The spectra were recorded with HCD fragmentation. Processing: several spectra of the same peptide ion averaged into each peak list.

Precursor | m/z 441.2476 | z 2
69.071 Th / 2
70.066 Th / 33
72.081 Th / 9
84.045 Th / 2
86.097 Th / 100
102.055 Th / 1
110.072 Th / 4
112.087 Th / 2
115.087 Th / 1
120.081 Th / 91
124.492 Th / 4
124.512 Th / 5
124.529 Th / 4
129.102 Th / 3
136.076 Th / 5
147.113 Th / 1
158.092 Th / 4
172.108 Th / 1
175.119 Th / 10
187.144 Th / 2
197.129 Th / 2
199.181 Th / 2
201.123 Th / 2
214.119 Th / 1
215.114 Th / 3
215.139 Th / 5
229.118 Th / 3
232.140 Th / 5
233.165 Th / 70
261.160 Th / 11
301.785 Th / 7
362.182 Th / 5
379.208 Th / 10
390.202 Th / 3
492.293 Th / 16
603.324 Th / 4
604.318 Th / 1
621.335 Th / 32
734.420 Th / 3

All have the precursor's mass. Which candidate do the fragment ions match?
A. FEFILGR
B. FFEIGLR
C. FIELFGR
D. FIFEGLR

Candidate C.

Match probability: 99%
Fragment ions:
84.045  imm E-18
86.097  imm L/I
102.055  imm E
112.087  imm R-17
120.081  imm F
158.092  y1-17
175.119  y1
215.114  y2-17
232.140  y2
233.165  a2
261.160  b2
362.182  y3-17
379.208  y3
390.202  b3
492.293  y4
603.324  y5-18
604.318  y5-18 isotope
621.335  y5
734.420  y6